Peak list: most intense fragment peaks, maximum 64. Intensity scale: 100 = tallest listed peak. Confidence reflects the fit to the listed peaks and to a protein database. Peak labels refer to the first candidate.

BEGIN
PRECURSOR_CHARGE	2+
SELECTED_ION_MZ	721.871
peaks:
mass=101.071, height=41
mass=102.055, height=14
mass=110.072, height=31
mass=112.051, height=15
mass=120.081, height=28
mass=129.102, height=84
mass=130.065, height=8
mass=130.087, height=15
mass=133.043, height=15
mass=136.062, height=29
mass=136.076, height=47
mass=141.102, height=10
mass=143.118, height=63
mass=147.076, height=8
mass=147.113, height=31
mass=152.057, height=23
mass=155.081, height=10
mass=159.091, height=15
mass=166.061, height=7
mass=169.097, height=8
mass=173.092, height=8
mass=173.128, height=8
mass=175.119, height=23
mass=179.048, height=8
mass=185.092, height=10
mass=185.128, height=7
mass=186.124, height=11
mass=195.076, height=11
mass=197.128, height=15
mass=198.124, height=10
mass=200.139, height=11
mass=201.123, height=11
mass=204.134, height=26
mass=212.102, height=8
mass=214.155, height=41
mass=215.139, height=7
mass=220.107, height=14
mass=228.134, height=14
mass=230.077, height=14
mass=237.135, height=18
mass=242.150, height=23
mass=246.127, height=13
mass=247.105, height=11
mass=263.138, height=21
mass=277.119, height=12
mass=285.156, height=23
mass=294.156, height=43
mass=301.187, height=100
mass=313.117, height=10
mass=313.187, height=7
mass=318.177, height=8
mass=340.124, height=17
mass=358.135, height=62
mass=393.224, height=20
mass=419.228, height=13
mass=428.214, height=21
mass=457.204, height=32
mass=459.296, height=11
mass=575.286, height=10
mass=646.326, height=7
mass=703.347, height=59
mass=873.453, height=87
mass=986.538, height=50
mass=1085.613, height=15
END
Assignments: {"Q immonium": 101.07, "y1": 175.12, "internal-GIG": 228.13, "b2": 230.08, "internal-IGA": 242.15, "internal-GQV": 285.16, "b3-H2O": 340.12, "b3": 358.14, "b4": 457.20, "y5": 575.29, "y6": 646.33, "y7": 703.35, "y9": 873.45, "y10": 986.54, "y11": 1085.61}
Assignment: [Carbamidomethyl]-DGQVIGIGAGQQSR
Confidence: 60%
Alternative assignments: D[Carbamidomethyl]GQVIGIGAGQQSR, probability 10%; something else, probability 30%
Observed mass: 1441.727 Da

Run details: The sample was sourced from Mus musculus. Experimental condition: strain: NOD; material: pancreatic islets. Enzyme used for proteolysis: trypsin. Instrument of acquisition: timsTOF. These are deconvoluted peaks, so an ion of higher charge, the precursor included, can appear at its 1+ m/z.